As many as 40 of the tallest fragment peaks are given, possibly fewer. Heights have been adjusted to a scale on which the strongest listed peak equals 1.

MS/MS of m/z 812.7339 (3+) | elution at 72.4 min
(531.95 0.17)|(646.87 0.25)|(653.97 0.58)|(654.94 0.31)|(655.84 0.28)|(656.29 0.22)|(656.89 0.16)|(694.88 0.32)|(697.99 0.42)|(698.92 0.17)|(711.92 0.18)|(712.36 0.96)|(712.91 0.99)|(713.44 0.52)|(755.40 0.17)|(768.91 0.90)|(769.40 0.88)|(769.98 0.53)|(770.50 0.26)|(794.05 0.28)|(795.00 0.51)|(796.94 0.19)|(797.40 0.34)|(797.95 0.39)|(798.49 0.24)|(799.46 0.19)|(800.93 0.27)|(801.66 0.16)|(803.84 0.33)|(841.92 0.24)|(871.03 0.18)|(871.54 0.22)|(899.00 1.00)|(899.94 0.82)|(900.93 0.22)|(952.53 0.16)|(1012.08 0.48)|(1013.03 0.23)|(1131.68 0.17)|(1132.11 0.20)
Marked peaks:
531.95: y(4)
694.88: y(5) +Y
841.92: y(6) +F
899.00: y(7) +G
1012.08: y(8) +I
656.29: b(10)²⁺
712.91: b(11)²⁺ +L
768.91: b(12)²⁺ +I
797.95: b(13)²⁺ +G
871.54: b(14)²⁺ +F
952.53: b(15)²⁺ +Y
1131.68: b(18)²⁺ +DEI
1013.03: y(8) isotope
Proposed peptide: [TMT6plex]-VHEEEDAGSQLIGFYDEIR (confidence 0.90)
PTMs: a TMT 6/10/11-plex tag on the N-terminus | Chemical formula: C104[13C]4H163N26[15N]O37 | Precursor error: -0.4 ppm | Backbone bonds with an ion: 7 of 18 | Protein match: Inter-alpha-trypsin inhibitor heavy chain H5 (ITIH5, Q86UX2) | Protein positions: 461-479 | Species: Homo sapiens | Observed mass: 2435.180 Da | Order taken from the database: V1-Q10, D16-I18

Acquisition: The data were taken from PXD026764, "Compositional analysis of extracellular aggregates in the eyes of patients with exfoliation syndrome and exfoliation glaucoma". The sample analysed here came from Homo sapiens. Lens capsule and aqueous humor from cataract surgery patients with exfoliation syndrome or exfoliation glaucoma were compared with cataract controls using TMT proteomics. The aim was to define the composition of exfoliation material and find biomarkers. Sample details: material: lens capsule; fraction: 17% acetonitrile elution step. Proteolytic enzyme: trypsin. Instrument and fragmentation method: Orbitrap Fusion, CID. Low-resolution MS/MS; allow 0.5 m/z on fragment masses.